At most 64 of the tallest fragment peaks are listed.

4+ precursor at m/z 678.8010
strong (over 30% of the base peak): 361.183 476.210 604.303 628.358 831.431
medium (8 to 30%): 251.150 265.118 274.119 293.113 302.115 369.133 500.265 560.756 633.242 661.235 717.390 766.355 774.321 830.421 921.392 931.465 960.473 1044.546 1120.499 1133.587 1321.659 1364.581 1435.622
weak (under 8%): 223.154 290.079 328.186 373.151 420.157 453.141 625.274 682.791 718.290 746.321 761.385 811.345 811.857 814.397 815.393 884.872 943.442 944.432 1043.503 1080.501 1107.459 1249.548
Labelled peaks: 361.183 -> y(3)+ +GER | 476.210 -> y(4)+ +D | 604.303 -> y(5)+ +K | 717.390 -> y(6)+ +L | 831.431 -> y(7)+ +N | 960.473 -> y(8)+ +E | 1120.499 -> y(9)+ +C(cam) | 560.756 -> y(9)++ | 1249.548 -> y(10)+ +E | 625.274 -> y(10)++ | 1364.581 -> y(11)+ +D | 682.791 -> y(11)++ | 1435.622 -> y(12)+ +A | 811.345 -> y(13)++ +W | 884.872 -> y(14)++ +F | 944.432 -> b(8)+ | 746.321 -> b(18)+++ | 814.397 -> y(7)-NH3+ | 943.442 -> y(8)-NH3+ | 223.154 -> HL-CO internal | 251.150 -> HL internal | 265.118 -> YE-CO internal | 290.079 -> EC(cam) internal | 293.113 -> YE internal | 369.133 -> C(cam)AH internal | 373.151 -> WAD internal | 453.141 -> YEC(cam) internal
Potential peptides:
  AVYEC(cam)AHLFWADEC(cam)ENLKDGER: 0.99
Theoretical neutral mass: 2711.1744 Da; Precursor mass error: +0.2 ppm; Intensity explained: 61%; Bonds covered: 12 of 21; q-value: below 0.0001; Observed mass: 2711.175 Da; Residues whose order the peaks leave open: A1-L8, G20-R22

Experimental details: Taxonomy: Arabidopsis thaliana. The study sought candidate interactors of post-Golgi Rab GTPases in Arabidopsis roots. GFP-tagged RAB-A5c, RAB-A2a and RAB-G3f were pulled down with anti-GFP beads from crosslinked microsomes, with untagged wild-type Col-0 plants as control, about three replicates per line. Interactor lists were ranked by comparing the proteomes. Sample conditions: strain: Col-0; material: roots; treatment: naphthyl acetic acid; dose: 5 µM; time: 3 days after treatment (17 days growth); medium: 0.3x Murashige and Skoog, 1% sucrose, liquid; extract: anti-GFP co-immunoprecipitation of crosslinked microsomes. Digested with trypsin. Acquisition instrument: Q Exactive.